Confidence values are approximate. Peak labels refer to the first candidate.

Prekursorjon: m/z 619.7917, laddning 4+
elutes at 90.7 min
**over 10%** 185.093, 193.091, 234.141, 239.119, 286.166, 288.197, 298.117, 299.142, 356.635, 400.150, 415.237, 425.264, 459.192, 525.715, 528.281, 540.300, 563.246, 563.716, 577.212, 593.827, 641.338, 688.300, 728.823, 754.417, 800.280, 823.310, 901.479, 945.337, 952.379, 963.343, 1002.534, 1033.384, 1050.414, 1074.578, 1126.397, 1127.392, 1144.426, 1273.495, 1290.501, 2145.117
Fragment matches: 425.264 is y(3) +HIR, 641.338 is y(5) +TD, 754.417 is y(6) +I, 901.479 is y(7) +F, 1002.534 is y(8) +T, 593.827 is y(10)^2 +IA, 1290.501 is b(10), 528.281 is y(9)-H2O^2, 356.635 is b(6)-H2O^2, 800.280 is b(7)-NH3, 400.150 is b(7)-H2O^2, 963.343 is b(8)-NH3, 1126.397 is b(9)-NH3, 563.716 is b(9)-NH3^2, 1273.495 is b(10)-NH3, 728.823 is b(12)-H2O^2, 1127.392 is b(9)-NH3 13C
Likeliest peptide: QEGYDHSYYFIATFITDHIR, probability 90%
PTMs: none; Molecular formula: C115H158N28O34; Precursor mass error: -4.8 ppm; Explained intensity: 58%; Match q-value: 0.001; Source protein: S-formylglutathione hydrolase (Esd, B0BNE5); Residues: 255-274; Measured neutral mass: 2475.138 Da; Peptide ends: one end was not made by the enzyme; Residues the ladder does not order: Q1-F10, I11-A12, T16-D17, H18-R20

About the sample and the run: Taxonomy: Rattus norvegicus. Sample details: strain: Sprague-Dawley; material: liver tissue. The protein sample was treated with trypsin for digestion. Acquired on impact II.